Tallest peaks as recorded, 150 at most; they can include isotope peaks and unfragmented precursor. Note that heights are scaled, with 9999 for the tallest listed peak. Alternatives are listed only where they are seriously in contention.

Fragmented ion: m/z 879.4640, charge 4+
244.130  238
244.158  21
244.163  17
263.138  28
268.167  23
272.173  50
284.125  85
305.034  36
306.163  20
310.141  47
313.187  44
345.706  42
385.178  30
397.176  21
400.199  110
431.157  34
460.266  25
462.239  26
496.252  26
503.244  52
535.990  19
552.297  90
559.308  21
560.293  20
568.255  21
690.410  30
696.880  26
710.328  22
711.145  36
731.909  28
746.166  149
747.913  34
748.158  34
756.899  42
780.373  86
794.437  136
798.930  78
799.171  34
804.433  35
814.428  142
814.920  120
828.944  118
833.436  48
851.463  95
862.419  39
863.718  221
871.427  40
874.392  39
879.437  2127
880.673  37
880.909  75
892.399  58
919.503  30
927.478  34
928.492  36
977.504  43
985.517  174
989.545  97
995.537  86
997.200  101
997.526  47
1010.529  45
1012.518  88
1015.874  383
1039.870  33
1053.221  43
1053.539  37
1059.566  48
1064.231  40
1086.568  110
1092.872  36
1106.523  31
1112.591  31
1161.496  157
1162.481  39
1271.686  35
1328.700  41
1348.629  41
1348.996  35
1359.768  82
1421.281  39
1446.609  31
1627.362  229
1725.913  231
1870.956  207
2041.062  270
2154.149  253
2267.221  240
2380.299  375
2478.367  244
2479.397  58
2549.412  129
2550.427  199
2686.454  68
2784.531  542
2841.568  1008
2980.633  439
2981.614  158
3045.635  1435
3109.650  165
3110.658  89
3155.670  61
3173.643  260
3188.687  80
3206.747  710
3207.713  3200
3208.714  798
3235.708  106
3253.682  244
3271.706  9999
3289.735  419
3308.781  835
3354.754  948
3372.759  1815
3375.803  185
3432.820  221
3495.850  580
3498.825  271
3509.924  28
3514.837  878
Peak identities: 244.130 (b3), 263.138 (int(YV)), 272.173 (y2), 284.125 (int(PEG)), 345.706 (y5^2), 431.157 (int(PEGM(ox))), 552.297 (y13^3), 559.308 (y9^2), 568.255 (b12^2), 690.410 (y5), 927.478 (y15-NH3^2), 985.517 (y16^2), 989.545 (y8), 1012.518 (y17-NH3^2), 1015.874 (y27^3), 1421.281 (y25^2), 1627.362 (y29-H2O^2), 1870.956 (y15), 2041.062 (y17), 2154.149 (y18), 2267.221 (y19), 2380.299 (y20), 2784.531 (y24), 2841.568 (y25), 2981.614 (y27-CH4SO), 3045.635 (y27), 3110.658 (y28-CH4SO), 3207.713 (y29-CH4SO), 3208.714 (y29-CH4SO M+1), 3253.682 (y29-H2O), 3271.706 (y29), 3308.781 (y30-CH4SO), 3354.754 (y30-H2O), 3372.759 (y30), 3514.837 (prec)
Top hit: AATPEGM(ox)GPHAVILLAVSERPFHQAVEYVRPR (very likely, 90%)
Formula: C157H248N46O44S; Monoisotopic mass: 3513.8303 Da; Precursor error: -1.0 ppm; Bond coverage: 16 of 31; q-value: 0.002; Protein match: alcohol dehydrogenase (SMACR_02442, A0A8S8ZTK0); Species: Sordaria macrospora; Measured neutral mass: 3513.827 Da; Stretches of unproven order: P4-E5, G6-M7, P9-V12, S18-E19, R20-H23, A25-E27, Y28-R30, P31-R32

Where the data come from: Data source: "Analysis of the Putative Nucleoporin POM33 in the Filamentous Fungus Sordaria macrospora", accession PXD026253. The sample was taken from Sordaria macrospora. Recorded for this sample: material: mycelium; medium: biomalt maize medium (BMM), liquid; time: 3 days growth; extract: anti-TagRFP-T pulldown, in-gel tryptic digest. Protease used: trypsin. For these measurements the instrument was Q Exactive HF. Where isotope peaks gave a fragment's charge, it was converted to its singly charged m/z.